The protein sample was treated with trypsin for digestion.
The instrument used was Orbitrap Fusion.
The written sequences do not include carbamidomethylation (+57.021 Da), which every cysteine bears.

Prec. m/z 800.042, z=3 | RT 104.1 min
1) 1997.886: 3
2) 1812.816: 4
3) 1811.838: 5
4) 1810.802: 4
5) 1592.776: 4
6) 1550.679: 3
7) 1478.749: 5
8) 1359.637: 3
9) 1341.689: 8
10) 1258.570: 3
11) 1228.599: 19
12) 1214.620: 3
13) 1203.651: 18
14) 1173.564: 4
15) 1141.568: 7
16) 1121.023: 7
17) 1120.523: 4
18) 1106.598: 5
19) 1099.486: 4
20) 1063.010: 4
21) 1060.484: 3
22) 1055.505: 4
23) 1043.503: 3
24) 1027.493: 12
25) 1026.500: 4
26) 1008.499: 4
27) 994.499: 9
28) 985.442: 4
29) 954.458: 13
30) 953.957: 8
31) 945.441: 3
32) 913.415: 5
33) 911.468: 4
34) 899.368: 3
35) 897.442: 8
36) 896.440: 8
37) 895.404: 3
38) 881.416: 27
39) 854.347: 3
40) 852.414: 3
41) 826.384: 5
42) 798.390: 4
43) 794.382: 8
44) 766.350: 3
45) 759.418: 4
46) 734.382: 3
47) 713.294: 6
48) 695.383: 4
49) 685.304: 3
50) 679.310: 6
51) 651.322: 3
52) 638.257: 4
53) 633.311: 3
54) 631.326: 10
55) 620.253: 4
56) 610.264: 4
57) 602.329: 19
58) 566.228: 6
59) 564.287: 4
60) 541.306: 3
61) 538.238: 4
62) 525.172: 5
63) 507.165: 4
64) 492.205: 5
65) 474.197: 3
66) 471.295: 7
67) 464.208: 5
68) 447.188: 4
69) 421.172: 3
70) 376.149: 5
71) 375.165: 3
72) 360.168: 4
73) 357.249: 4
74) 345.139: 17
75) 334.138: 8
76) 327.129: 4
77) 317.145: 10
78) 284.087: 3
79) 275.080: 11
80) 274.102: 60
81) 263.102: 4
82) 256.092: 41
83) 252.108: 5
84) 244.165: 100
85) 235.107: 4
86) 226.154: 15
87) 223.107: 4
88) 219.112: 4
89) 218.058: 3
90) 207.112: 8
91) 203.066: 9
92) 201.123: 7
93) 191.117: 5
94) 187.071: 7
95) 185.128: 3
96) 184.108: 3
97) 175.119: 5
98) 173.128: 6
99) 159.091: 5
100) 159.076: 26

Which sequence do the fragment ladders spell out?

The precursor ion at m/z 800.042 carries charge 3+, so its neutral mass is 2397.104 Da.

y ladder from the C-terminus, baseline water + proton = 19.018:
y2 244.165: +225.147 = a gap, perhaps K + P
y3 357.249: +113.084 = L/I
y ion 471.295: +114.046 = tentatively N, or G + G
y ion 631.326: +160.031 = C(+57.02)
y ion 794.382: +163.056 = Y
y ion 881.416: +87.034 = S
y ion 994.499: +113.083 = L/I
y ion 1141.568: +147.069 = F
y ion 1228.599: +87.031 = S
y ion 1341.689: +113.090 = L/I
y ion 1478.749: +137.060 = H
y ion 1592.776: +114.027 = N
Between the last y ion and the whole peptide (MH+): 805.34 = a gap that this step does not resolve

The b series is read from the N-terminus and starts from a proton (1.007):
b2 159.076: +158.069 = a gap, perhaps A + S, or G + T
b3 274.102: +115.026 = D
b4 345.139: +71.037 = A
b5 492.205: +147.066 = F

Joining the ladders at b 492.205 and y 1592.776: 314.14 = a gap, perhaps Q + W

Combined: [158.069]DAF[314.14]NHLSFLSYC[114.046]L[225.147]. These steps give only the mass of each gap. Mass does not tell L from I, so L stands for either.

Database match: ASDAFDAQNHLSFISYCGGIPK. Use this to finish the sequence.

AS weighs 158.069, for the gap of 158.069.
DAQ weighs 314.123, for the gap of 314.14.
GG weighs 114.043, for the gap of 114.046.
PK weighs 225.148, for the gap of 225.147.
The peptide's calculated mass is 2397.106 Da.

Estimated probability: 0.99
Ion assignments:
244.165  y2 +PK
357.249  y3 +I
471.295  y5 +GG
631.326  y6 +C
794.382  y7 +Y
881.416  y8 +S
994.499  y9 +I
1141.568  y10 +F
1228.599  y11 +S
1341.689  y12 +L
1478.749  y13 +H
1592.776  y14 +N
896.440  y16++ +AQ
953.957  y17++ +D
1027.493  y18++ +F
1063.010  y19++ +A
1120.523  y20++ +D
159.076  b2 +AS
274.102  b3 +D
345.139  b4 +A
492.205  b5 +F
226.154  y2-H2O
852.414  y15-NH3++
945.441  y17-NH3++
256.092  b3-H2O
327.129  b4-H2O
474.197  b5-H2O
317.145  a4
173.128  int(LS-CO)
187.071  int(DA)
191.117  int(AF-CO)
201.123  int(LS)
203.066  int(SD)
207.112  int(SF-CO)
218.058  int(CG)
219.112  int(AF)
235.107  int(SF)
252.108  int(NH)
263.102  int(FD)
275.080  int(CGG)
334.138  int(DAF)
421.172  int(SDAF)
954.458  y17++ isotope
1121.023  y20++ isotope